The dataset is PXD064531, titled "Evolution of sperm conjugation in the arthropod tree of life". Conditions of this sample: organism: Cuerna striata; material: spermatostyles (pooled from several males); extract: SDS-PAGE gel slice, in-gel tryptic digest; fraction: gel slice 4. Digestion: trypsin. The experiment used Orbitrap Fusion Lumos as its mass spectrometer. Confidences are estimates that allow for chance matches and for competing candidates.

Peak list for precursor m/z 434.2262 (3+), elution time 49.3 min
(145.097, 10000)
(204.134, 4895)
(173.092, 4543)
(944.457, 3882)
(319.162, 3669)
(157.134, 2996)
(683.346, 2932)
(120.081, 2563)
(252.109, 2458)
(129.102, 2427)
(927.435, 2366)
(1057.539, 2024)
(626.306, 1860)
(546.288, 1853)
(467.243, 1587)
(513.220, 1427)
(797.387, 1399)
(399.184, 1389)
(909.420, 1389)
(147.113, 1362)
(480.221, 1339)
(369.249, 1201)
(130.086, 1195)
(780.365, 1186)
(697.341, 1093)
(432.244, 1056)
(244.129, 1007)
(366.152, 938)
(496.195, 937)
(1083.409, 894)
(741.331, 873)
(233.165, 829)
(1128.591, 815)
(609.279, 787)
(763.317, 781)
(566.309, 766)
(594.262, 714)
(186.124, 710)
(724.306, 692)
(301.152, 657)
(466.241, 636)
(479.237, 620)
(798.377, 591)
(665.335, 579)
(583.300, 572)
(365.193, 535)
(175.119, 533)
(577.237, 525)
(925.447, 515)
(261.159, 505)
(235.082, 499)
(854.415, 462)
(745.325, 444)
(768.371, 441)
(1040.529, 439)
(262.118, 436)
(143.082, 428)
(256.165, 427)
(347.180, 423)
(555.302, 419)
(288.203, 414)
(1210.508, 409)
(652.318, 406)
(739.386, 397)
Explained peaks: 145.10 (a2) | 204.13 (y2) | 173.09 (b2) | 944.46 (y8) | 319.16 (y3) | 683.35 (y6) | 120.08 (imm F) | 252.11 (internal-NH) | 129.10 (y1-H2O) | 927.44 (y8-NH3) | 1057.54 (y9) | 546.29 (y5) | 513.22 (internal-FNHN) | 797.39 (y7) | 147.11 (y1) | 480.22 (internal-HNIN(+0.98)) | 130.09 (y1-NH3) | 780.37 (y7-NH3) | 432.24 (y4) | 244.13 (b3) | 366.15 (internal-NHN) | 233.17 (internal-LF-CO) | 1128.59 (y10) | 186.12 (y2-H2O) | 301.15 (y3-H2O) | 479.24 (internal-NHNI) | 365.19 (internal-HNI) | 261.16 (internal-LF) | 262.12 (internal-FN) | 143.08 (internal-AA) | 256.17 (internal-AAL)
Peptide: TAALFNHNIN(+0.98)GK
Chance of being right: 0.99
Runners-up: none close
PTMs: deamidation on N10
Theoretical neutral mass: 1299.6571 Da
Share of listed intensity explained: 69%
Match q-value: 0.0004
Protein: Cytosol aminopeptidase (g.22067, A0A1B6F8M8)
Precursor neutral mass: 1299.657 Da